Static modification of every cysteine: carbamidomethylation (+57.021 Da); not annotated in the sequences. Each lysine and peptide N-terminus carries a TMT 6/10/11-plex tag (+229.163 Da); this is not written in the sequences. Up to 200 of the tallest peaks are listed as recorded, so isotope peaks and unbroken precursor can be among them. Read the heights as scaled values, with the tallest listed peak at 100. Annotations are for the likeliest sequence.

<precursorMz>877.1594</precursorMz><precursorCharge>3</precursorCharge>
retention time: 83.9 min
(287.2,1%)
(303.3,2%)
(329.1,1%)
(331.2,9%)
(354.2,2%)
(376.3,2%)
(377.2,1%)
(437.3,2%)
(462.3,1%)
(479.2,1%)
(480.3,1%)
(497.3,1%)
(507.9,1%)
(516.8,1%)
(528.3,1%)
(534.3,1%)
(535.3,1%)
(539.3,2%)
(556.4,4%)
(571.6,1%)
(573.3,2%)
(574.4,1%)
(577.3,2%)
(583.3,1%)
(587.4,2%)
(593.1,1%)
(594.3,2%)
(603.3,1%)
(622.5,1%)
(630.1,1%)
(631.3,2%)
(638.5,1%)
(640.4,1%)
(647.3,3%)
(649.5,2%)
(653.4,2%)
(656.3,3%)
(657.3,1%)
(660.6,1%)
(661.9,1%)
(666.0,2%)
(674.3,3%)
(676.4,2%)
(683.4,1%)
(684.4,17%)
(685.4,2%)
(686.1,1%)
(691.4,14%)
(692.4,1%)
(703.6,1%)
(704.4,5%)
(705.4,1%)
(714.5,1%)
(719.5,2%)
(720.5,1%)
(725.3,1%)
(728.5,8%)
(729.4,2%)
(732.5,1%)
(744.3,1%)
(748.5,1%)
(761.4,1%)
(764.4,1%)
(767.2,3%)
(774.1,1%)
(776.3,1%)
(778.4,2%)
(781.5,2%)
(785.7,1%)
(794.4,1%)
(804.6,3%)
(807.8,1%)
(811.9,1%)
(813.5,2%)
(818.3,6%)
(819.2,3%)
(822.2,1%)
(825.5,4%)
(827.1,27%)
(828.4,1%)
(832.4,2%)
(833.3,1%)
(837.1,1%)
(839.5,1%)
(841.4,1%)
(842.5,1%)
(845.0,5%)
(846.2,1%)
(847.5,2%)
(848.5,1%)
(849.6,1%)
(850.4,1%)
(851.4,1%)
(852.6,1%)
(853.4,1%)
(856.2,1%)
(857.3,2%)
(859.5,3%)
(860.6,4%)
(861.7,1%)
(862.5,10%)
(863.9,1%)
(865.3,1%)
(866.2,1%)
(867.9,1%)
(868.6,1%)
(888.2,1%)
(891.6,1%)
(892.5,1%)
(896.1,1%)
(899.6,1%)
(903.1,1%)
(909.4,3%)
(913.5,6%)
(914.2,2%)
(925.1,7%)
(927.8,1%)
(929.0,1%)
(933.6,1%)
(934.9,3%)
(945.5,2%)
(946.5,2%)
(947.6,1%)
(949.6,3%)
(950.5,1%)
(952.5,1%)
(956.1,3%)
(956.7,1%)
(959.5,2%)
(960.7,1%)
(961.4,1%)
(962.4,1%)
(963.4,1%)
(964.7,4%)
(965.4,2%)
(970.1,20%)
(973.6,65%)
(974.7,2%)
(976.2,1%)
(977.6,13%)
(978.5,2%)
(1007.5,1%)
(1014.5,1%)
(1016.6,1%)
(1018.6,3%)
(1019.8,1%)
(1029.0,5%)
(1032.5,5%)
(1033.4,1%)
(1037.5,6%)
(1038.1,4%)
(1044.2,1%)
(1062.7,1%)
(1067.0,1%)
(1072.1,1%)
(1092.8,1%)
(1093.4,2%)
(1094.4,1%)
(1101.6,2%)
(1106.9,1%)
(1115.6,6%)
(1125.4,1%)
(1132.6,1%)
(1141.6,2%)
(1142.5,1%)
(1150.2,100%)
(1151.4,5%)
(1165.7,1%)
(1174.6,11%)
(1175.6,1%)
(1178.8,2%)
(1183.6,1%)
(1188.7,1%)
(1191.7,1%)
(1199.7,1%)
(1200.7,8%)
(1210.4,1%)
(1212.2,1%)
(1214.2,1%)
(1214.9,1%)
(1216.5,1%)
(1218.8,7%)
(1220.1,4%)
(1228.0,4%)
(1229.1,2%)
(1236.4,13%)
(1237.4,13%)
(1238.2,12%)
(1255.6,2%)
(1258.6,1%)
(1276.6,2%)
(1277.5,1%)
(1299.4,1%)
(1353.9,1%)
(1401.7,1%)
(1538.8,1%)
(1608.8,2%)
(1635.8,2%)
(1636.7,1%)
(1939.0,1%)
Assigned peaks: 691.4 y7+, 804.6 y8+ +L, 946.5 y10+ +AA, 1174.6 y12+ +PM, 778.4 y15++ +PQR, 827.1 y16++ +P, 925.1 y18++ +PV, 973.6 y19++ +P, 1037.5 y20++ +Q, 1101.6 y21++ +Q, 1150.2 y22++ +P, 331.2 b1+ +T, 556.4 b3+ +PQ, 684.4 b4+ +Q, 977.6 b7+ +PPV, 728.5 b11++, 913.5 b15++, 970.1 b16++ +L, 1018.6 b17++ +P, 1115.6 b19++ +PP, 674.3 y7-NH3+, 656.3 a4+, 949.6 a7+, 685.4 b4+ 13C, 692.4 y7+ 13C, 947.6 y10+ 13C, 978.5 b7+ 13C, 1175.6 y12+ 13C
Shortlist:
1) TPQQPPVPPQRPMAALPPPPAGR, high
Error: +1.5 ppm
Intensity explained: 53%
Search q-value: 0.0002
Neutral mass: 2628.456 Da
Residues whose order the peaks leave open: P6-V7, P9-R11, P12-M13, P20-R23

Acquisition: The sample analysed here came from Homo sapiens. Sample details: run type: fraction series; strain: Jurkat; material: cells; health: T-cell acute lymphoblastic leukemia cell line; time: 4 hours; tmt channels: vehicle (DMSO) x3, ALV1 1 µM, ALV2 1 µM; fraction: 5. Digestion of the proteins employed trypsin. Run on Orbitrap Fusion Lumos, fragmented with CID. Low-resolution MS/MS; allow 0.5 m/z on fragment masses.